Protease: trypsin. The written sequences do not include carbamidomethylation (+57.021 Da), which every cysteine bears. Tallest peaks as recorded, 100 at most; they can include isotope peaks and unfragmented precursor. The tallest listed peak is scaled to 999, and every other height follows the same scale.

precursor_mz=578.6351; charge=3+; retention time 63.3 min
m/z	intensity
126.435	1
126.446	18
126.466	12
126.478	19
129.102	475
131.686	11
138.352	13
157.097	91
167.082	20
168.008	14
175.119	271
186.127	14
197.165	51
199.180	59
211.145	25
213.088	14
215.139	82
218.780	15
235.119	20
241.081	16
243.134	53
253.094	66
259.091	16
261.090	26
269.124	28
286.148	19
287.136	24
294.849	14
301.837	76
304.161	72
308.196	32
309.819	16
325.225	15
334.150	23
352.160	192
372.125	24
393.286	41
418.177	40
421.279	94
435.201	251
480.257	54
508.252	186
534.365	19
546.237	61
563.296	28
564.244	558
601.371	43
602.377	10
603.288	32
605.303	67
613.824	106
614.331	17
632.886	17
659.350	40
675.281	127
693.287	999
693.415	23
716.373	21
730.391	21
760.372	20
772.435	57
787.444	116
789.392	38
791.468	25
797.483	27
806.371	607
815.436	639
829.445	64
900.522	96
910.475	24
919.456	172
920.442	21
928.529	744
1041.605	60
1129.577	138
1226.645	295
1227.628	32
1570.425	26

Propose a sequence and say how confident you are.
{"GVVDHPPLLLEEMER": "99%"}

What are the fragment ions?
693.287: y5
928.529: b9
815.436: b8
806.371: y6
564.244: y4
129.102: a2
1226.645: y10
175.119: y1
435.201: y3
352.160: int VDH
508.252: b5
919.456: y7
1129.577: y9
675.281: y5-H2O
787.444: a8
613.824: y10++
421.279: int PPLL
157.097: b2
215.139: int LE-CO
304.161: y2
605.303: b6
253.094: int DH
546.237: y4-H2O
1041.605: b10
480.257: a5
243.134: int LE
418.177: y3-NH3
308.196: int PPL
261.090: int EM
211.145: int PL
287.136: y2-NH3
235.119: int HP
534.365: int PPLLL
286.148: y2-H2O
614.331: y10++ isotope
259.091: int EE
241.081: int EE-H2O

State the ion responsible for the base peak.
You are looking at y5 at m/z 693.287, which corresponds to the last 5 residues (EEMER), charge 1+.